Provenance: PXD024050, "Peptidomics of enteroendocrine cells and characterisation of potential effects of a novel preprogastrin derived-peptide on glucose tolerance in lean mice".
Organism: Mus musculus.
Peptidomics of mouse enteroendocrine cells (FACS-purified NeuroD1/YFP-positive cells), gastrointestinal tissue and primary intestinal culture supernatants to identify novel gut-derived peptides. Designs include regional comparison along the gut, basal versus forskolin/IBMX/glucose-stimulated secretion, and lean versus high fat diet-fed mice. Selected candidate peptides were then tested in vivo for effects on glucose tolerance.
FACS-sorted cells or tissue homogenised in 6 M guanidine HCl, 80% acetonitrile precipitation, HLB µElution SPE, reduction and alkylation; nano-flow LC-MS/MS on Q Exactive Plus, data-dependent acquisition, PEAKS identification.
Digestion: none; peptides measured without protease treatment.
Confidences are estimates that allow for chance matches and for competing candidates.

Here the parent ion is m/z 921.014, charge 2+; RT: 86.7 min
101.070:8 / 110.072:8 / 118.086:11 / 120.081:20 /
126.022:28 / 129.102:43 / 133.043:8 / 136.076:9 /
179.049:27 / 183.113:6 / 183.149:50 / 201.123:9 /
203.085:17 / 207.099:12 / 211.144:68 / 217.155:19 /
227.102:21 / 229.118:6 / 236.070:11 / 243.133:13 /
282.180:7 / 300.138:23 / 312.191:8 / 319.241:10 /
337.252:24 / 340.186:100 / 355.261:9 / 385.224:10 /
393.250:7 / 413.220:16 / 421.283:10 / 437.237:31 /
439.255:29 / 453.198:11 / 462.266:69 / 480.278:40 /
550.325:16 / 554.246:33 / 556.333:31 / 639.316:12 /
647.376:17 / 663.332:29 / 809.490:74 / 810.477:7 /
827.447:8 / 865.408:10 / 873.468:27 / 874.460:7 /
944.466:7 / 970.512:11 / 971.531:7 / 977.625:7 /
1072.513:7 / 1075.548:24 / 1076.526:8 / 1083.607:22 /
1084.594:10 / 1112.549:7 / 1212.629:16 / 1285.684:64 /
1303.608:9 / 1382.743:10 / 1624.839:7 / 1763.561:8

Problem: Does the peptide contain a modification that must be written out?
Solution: No, nothing to report.

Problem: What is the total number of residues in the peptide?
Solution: It has 17 residues.

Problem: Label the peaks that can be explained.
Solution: {"118.086": "y1", "203.085": "b2", "217.155": "y2", "300.138": "b3", "385.224": "a4", "413.220": "b4", "556.333": "y5", "639.316": "b6", "865.408": "b8", "1075.548": "b10", "1285.684": "b12", "1382.743": "b13"}

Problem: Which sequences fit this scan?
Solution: AMPLPEPEPLPLPLEVV [secure]

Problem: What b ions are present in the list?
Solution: b2, b3, b4, b6, b8, b10, b12 and b13.